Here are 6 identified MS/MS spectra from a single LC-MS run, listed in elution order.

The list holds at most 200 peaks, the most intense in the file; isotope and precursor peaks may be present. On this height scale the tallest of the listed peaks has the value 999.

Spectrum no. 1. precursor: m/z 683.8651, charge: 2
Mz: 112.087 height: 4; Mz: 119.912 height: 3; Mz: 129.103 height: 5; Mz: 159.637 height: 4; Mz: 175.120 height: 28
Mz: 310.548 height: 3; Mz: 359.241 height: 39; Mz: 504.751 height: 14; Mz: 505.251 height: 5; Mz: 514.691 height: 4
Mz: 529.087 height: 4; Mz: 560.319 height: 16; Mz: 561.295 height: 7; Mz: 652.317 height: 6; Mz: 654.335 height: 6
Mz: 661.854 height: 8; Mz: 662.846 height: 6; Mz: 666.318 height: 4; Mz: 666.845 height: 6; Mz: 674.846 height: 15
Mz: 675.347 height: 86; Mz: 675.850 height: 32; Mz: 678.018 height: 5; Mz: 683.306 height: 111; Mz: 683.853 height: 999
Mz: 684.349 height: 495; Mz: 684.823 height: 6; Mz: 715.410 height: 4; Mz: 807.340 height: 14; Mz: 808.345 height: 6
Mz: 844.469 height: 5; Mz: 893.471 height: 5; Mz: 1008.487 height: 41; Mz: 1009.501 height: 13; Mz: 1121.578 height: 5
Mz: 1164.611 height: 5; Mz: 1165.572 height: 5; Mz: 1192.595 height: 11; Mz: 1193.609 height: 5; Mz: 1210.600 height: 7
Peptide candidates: {"RAGHTEAAVDLAR": "secure"}
Theoretical neutral mass: 1365.7113 Da | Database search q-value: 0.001
Peaks accounted for: 112.09 immonium R-17, 175.12 y1, 359.24 y3, 504.75 b10^2, 505.25 b10^2 isotope, 561.30 b11^2, 652.32 b6, 674.85 precursor-18^2, 675.35 precursor-17^2, 675.85 precursor-17^2 isotope, 715.41 y7, 844.47 y8, 893.47 b9, 1008.49 b10, 1121.58 b11, 1164.61 a12, 1192.60 b12, 1210.60 y12

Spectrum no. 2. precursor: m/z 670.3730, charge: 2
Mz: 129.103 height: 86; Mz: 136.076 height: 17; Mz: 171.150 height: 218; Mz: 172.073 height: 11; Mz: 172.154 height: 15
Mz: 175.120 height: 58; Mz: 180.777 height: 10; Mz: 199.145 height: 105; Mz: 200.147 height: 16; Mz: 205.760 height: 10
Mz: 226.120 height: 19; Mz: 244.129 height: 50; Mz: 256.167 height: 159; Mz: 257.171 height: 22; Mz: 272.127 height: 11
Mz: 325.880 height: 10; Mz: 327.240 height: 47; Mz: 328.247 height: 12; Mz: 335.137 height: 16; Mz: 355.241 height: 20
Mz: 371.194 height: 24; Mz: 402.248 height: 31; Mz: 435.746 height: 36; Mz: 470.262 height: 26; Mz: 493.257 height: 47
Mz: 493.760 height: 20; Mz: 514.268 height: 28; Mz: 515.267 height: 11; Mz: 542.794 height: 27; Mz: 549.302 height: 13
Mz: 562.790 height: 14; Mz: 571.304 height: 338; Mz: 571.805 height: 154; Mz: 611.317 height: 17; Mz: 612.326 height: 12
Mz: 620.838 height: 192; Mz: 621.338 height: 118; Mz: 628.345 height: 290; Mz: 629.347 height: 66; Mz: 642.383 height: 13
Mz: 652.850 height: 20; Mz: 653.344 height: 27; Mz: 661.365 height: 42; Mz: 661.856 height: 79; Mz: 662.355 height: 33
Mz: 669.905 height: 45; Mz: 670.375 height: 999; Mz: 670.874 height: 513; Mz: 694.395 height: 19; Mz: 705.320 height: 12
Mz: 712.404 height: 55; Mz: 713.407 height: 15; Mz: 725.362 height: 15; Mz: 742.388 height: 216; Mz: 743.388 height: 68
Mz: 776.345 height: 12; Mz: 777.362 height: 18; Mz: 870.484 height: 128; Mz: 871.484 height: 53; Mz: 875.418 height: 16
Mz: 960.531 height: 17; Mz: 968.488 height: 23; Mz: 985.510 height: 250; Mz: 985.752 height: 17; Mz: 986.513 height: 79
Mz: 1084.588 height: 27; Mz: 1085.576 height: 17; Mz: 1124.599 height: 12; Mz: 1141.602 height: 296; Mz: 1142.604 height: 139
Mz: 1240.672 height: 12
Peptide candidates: {"VVGVDKNPENLR": "secure"}
Theoretical neutral mass: 1338.7256 Da | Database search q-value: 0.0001
Peaks accounted for: 171.15 a2, 172.15 a2 isotope, 175.12 y1, 199.15 b2, 200.15 b2 isotope, 244.13 int. DK, 256.17 b3, 257.17 b3 isotope, 272.13 int. GVD, 371.19 int. VGVD, 402.25 y3, 435.75 y7^2, 470.26 b5, 493.26 y8^2, 493.76 y8^2 isotope, 514.27 y4-17, 515.27 y4-17 isotope, 542.79 y9^2, 562.79 y10-17^2, 571.30 y10^2, 571.81 y10^2 isotope, 611.32 y5-17, 612.33 y5-17 isotope, 620.84 y11^2, 621.34 y11^2 isotope, 628.35 y5, 629.35 y5 isotope, 661.37 precursor-18^2, 661.86 precursor-17^2, 662.36 precursor-17^2 isotope, 670.38 precursor^2, 670.87 precursor^2 isotope, 694.40 b7-18, 712.40 b7, 713.41 b7 isotope, 725.36 y6-17, 742.39 y6, 743.39 y6 isotope, 870.48 y7, 871.48 y7 isotope, 968.49 y8-17, 985.51 y8, 986.51 y8 isotope, 1084.59 y9, 1141.60 y10, 1142.60 y10 isotope, 1240.67 y11

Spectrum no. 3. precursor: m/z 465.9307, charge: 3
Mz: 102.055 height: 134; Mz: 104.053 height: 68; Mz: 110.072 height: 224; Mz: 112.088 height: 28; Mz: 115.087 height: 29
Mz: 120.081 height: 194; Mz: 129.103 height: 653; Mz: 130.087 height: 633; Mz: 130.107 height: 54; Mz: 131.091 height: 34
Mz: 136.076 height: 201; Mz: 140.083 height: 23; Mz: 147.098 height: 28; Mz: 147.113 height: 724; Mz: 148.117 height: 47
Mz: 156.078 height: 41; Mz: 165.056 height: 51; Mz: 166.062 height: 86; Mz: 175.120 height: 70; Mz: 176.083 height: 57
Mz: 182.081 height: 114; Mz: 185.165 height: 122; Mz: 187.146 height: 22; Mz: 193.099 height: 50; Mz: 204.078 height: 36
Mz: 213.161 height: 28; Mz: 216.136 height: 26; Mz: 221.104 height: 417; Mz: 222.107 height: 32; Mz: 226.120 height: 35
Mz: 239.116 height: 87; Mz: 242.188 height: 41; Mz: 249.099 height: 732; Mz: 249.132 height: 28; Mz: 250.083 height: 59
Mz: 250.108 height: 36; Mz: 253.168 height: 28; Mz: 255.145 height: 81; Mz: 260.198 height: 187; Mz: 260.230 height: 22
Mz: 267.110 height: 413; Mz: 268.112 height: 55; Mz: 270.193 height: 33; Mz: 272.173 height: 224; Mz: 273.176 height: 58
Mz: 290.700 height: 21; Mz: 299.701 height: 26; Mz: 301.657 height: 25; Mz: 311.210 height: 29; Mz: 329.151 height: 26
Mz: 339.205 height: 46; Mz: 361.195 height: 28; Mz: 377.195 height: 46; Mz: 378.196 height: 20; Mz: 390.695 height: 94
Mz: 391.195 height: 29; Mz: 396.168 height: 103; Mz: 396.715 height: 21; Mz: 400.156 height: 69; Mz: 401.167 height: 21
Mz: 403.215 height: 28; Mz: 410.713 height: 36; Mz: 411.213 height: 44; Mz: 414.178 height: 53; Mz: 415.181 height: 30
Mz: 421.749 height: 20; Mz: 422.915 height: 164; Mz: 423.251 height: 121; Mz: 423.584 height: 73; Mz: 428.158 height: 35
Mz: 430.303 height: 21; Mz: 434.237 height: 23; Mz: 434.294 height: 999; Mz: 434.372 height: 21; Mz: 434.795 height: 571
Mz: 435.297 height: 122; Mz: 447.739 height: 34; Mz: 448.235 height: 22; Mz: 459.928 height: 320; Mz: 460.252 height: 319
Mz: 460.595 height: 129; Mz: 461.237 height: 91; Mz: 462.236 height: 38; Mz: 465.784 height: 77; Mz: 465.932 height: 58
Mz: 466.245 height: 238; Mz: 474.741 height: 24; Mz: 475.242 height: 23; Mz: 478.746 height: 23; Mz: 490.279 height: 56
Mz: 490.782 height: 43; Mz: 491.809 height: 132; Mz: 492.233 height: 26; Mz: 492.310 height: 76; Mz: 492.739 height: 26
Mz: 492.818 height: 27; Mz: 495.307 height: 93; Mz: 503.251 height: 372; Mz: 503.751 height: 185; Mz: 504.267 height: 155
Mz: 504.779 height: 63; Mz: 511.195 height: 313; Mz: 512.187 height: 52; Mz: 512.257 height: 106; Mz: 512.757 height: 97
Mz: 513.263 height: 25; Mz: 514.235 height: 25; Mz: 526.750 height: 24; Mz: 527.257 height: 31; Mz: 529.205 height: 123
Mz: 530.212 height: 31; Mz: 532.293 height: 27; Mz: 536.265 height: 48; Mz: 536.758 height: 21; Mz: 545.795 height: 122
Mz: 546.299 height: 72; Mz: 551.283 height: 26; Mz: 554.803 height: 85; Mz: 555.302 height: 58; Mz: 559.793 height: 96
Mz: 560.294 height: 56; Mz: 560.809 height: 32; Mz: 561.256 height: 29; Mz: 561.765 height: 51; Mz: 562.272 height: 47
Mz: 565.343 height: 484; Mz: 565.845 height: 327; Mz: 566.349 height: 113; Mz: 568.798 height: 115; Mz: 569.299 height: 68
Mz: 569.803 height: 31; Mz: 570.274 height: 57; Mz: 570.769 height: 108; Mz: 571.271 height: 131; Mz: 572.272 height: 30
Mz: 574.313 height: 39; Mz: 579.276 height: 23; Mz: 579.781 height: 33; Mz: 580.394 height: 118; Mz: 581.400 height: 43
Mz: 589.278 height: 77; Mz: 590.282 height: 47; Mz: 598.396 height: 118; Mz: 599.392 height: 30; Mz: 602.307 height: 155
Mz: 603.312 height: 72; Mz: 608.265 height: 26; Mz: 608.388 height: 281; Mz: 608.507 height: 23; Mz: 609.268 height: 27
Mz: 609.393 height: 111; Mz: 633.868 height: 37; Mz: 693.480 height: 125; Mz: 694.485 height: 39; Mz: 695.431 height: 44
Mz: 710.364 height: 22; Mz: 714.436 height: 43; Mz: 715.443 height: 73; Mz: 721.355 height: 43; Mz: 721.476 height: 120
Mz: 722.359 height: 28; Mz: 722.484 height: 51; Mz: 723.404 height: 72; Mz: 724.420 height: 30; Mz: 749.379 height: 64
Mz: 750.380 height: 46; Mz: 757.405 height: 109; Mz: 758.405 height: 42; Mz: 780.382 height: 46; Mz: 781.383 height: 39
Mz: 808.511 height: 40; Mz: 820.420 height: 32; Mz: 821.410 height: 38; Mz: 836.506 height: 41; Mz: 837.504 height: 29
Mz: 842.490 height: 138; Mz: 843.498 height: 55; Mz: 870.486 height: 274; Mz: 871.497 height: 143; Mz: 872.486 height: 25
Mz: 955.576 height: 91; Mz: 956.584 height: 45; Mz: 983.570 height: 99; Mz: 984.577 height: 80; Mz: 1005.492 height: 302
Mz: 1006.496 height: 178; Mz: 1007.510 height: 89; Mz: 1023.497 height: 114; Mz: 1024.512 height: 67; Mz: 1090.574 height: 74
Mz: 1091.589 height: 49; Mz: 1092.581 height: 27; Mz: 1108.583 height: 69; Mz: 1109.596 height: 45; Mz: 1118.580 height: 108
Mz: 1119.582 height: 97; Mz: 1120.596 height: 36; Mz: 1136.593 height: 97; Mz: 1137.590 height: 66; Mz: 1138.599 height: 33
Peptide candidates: {"EHFDLRPAGIIK": "secure"}
Theoretical neutral mass: 1394.7670 Da | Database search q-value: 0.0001
Peaks accounted for: 102.06 a1, 110.07 immonium H, 112.09 immonium R-17, 120.08 immonium F, 129.10 y1-18, 130.09 y1-17, 130.11 y1-18 isotope, 131.09 y1-17 isotope, 147.11 y1, 148.12 y1 isotope, 187.15 y3^2, 226.12 int. PAG, 239.12 a2, 242.19 y2-18, 249.10 b2-18, 260.20 y2, 267.11 b2, 268.11 b2 isotope, 270.19 int. LR, 299.70 y6^2, 339.21 int. PAGI, 390.70 b6-18^2, 391.20 b6-18^2 isotope, 396.17 b3-18, 414.18 b3, 415.18 b3 isotope, 422.92 y11^3, 423.25 y11^3 isotope, 423.58 y11^3 2nd isotope, 430.30 y4, 434.29 y8^2, 434.80 y8^2 isotope, 435.30 y8^2 2nd isotope, 459.93 precursor-18^3, 460.25 precursor-17^3, 465.93 precursor^3, 474.74 b8-18^2, 475.24 b8-18^2 isotope, 491.81 y9^2, 492.31 y9^2 isotope, 503.25 b9-18^2, 503.75 b9-18^2 isotope, 511.20 b4-18, 512.26 b9^2, 512.76 b9^2 isotope, 513.26 b9^2 2nd isotope, 529.21 b4, 530.21 b4 isotope, 532.29 int. FDLR, 559.79 b10-18^2, 560.29 b10-18^2 isotope, 565.34 y10^2, 565.85 y10^2 isotope, 566.35 y10^2 2nd isotope, 568.80 b10^2, 569.30 b10^2 isotope, 569.80 b10^2 2nd isotope, 598.40 y6, 633.87 y11^2, 780.38 b6-18, 781.38 b6-18 isotope, 1005.49 b9-18, 1006.50 b9-18 isotope, 1023.50 b9, 1118.58 b10-18, 1119.58 b10-18 isotope, 1136.59 b10, 1137.59 b10 isotope, 1138.60 b10 2nd isotope

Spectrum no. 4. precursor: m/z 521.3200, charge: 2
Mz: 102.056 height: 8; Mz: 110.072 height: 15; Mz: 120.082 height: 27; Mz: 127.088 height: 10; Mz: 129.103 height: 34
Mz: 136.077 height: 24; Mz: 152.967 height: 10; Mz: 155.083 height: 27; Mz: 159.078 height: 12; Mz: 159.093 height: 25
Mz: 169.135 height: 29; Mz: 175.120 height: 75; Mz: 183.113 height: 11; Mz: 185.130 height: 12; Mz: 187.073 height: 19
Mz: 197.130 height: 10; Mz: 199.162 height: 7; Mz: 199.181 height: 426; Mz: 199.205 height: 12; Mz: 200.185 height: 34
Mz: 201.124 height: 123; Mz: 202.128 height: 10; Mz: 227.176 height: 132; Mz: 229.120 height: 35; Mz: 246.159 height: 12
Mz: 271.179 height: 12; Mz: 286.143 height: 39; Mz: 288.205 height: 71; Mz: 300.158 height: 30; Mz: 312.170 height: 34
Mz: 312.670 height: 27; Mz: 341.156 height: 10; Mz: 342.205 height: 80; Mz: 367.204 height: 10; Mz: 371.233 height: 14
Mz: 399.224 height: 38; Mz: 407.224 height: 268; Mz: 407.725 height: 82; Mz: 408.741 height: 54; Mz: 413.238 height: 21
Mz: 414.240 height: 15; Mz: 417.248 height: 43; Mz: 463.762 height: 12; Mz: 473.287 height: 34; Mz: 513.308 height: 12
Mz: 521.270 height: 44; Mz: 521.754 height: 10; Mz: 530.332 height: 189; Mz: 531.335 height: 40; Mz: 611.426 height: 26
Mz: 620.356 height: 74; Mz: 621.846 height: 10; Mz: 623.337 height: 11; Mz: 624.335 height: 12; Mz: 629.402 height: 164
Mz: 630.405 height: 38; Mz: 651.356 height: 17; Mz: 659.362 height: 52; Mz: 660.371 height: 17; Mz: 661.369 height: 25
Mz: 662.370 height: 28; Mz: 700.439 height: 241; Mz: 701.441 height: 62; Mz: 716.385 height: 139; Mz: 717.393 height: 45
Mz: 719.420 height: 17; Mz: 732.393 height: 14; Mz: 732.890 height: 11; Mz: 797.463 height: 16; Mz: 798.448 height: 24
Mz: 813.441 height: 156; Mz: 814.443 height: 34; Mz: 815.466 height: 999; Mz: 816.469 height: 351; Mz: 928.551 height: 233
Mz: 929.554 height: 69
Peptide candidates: {"ILDAVIELR": "secure"}
Theoretical neutral mass: 1040.6230 Da | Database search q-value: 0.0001
Peaks accounted for: 102.06 immonium E, 159.08 int. DA-28, 175.12 y1, 187.07 int. DA, 199.18 a2, 200.19 a2 isotope, 201.12 int. LD-28, 202.13 int. LD-28 isotope, 227.18 b2, 229.12 int. LD, 271.18 y2-17, 286.14 int. DAV, 288.21 y2, 300.16 int. LDA, 342.21 b3, 399.22 int. LDAV, 413.24 b4, 417.25 y3, 513.31 y4-17, 530.33 y4, 531.34 y4 isotope, 629.40 y5, 630.41 y5 isotope, 700.44 y6, 701.44 y6 isotope, 797.46 y7-18, 815.47 y7, 816.47 y7 isotope, 928.55 y8, 929.55 y8 isotope

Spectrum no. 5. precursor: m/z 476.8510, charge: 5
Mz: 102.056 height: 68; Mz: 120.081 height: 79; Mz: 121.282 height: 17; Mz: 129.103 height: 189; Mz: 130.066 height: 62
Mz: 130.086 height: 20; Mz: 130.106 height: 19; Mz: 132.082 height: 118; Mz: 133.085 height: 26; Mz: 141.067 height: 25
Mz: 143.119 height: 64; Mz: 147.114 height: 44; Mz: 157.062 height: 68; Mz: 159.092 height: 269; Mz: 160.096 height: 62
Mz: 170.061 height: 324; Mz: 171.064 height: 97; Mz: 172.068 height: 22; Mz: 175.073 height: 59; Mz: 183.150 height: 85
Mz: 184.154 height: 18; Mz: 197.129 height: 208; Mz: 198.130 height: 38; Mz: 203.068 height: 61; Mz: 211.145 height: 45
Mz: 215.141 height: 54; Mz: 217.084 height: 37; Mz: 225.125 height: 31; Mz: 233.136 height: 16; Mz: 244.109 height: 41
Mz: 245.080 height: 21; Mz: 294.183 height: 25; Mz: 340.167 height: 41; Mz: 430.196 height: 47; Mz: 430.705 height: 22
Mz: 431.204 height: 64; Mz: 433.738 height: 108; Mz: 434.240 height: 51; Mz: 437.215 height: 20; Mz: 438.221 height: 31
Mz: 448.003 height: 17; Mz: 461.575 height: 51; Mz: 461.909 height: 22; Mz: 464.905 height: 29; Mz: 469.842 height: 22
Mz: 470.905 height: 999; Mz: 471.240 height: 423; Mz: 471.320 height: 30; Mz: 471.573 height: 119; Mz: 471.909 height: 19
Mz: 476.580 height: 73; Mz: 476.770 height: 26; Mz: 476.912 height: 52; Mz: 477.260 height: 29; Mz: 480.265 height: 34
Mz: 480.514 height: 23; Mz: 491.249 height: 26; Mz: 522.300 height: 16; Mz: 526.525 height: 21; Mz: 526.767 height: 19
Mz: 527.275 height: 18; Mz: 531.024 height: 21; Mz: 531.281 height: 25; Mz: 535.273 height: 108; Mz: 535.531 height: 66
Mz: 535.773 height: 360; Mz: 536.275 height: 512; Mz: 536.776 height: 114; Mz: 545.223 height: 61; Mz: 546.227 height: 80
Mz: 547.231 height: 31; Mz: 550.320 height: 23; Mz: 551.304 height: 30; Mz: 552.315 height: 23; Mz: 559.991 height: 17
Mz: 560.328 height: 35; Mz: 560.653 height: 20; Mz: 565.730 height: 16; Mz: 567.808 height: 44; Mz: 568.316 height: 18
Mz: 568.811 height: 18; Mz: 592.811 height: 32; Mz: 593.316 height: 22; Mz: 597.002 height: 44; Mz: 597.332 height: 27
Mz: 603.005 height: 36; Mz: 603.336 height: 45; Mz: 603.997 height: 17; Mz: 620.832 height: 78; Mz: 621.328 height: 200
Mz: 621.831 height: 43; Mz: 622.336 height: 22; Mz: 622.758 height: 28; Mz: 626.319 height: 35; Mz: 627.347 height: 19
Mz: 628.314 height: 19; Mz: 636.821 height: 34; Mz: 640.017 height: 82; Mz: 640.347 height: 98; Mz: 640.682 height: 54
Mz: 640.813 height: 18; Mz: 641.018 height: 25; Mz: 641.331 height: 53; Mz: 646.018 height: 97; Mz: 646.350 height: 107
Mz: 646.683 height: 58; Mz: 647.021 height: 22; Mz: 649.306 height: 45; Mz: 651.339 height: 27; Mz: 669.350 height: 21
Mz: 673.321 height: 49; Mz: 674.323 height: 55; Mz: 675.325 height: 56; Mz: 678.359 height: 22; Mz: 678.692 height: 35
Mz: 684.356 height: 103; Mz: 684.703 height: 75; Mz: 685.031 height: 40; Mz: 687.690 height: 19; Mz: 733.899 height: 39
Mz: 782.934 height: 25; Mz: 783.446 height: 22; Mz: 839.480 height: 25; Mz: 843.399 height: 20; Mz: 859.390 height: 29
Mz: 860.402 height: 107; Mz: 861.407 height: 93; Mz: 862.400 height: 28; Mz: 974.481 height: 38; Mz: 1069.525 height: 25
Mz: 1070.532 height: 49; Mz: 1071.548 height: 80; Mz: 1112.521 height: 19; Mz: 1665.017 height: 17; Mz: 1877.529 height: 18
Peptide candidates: {"ELSDEELVKKLDDSKDELFK": "probable"}
Theoretical neutral mass: 2379.2057 Da | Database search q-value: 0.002
Peaks accounted for: 102.06 a1, 120.08 immonium F, 129.10 y1-18, 130.09 y1-17, 130.11 y1-18 isotope, 147.11 y1, 215.14 a2, 225.13 b2-18, 294.18 y2, 433.74 y7^2, 434.24 y7^2 isotope, 491.25 y8^2, 522.30 y13^3, 559.99 y14^3, 560.33 y14^3 isotope, 603.01 y15^3, 603.34 y15^3 isotope, 646.02 y16^3, 646.35 y16^3 isotope, 646.68 y16^3 2nd isotope, 647.02 y16^3 3rd isotope, 651.34 y5, 669.35 y11^2, 684.36 y17^3, 782.93 y13^2, 839.48 y14^2

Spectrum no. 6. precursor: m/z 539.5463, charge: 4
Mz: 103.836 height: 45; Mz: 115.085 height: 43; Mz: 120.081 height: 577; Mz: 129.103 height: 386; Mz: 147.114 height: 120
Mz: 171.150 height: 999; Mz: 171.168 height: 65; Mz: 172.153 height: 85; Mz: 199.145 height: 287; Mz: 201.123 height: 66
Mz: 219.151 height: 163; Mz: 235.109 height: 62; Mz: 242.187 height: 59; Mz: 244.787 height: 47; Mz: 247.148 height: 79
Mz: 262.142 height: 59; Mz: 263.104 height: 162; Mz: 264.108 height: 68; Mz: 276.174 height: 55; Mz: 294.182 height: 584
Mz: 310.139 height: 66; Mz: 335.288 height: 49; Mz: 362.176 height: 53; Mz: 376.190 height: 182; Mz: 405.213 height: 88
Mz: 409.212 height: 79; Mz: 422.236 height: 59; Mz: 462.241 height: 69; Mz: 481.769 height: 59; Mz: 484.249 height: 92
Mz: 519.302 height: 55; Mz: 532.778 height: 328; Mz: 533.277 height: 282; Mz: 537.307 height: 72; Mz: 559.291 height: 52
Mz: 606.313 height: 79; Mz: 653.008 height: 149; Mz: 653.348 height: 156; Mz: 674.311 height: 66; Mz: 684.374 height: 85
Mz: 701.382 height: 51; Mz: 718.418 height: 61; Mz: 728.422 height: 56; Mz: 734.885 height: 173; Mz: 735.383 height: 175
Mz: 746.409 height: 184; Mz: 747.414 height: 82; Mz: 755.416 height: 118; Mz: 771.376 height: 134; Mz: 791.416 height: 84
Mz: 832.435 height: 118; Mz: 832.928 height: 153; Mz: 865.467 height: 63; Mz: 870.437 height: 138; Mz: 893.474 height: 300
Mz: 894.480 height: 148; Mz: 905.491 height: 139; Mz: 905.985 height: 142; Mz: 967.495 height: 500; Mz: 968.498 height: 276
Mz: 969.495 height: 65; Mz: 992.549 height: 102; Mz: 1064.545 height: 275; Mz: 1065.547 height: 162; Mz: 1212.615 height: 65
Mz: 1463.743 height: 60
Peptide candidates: {"VVFDLIKEFPPDAFKDFK": "secure"}
Theoretical neutral mass: 2154.1401 Da | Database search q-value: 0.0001
Peaks accounted for: 120.08 immonium F, 129.10 y1-18, 147.11 y1, 171.15 a2, 172.15 a2 isotope, 199.15 b2, 219.15 int. VF-28, 235.11 int. FD-28, 242.19 int. IK, 247.15 int. VF, 263.10 int. FD, 264.11 int. FD isotope, 276.17 y2-18, 294.18 y2, 362.18 int. VFD, 376.19 int. FDL, 405.21 int. KEF, 409.21 y3, 462.24 int. DAFK, 484.25 y8^2, 519.30 y4-18, 532.78 y9^2, 533.28 y9^2 isotope, 537.31 y4, 559.29 int. PDAFK, 606.31 y10^2, 653.01 y16^3, 653.35 y16^3 isotope, 684.37 y5, 734.89 y12^2, 735.38 y12^2 isotope, 755.42 y6, 791.42 y13^2, 865.47 b15-17^2, 870.44 y7, 905.49 y15^2, 905.99 y15^2 isotope, 967.50 y8, 968.50 y8 isotope, 969.50 y8 2nd isotope, 1064.55 y9, 1065.55 y9 isotope

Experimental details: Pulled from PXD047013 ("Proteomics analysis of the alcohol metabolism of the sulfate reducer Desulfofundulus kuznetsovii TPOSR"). Sampled organism(s): Desulfofundulus sp. TPOSR. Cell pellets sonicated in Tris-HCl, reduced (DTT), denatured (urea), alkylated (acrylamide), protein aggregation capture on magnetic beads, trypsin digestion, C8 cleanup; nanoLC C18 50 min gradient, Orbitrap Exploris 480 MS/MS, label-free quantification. Conditions of this sample: strain: TPOSR (DSM 110707); genome: GCF_011393055.1; material: cells; treatment: lactate (20 mM) as electron donor; time: mid-exponential phase. Cleaved with trypsin. These are HCD spectra acquired on Orbitrap Exploris 480.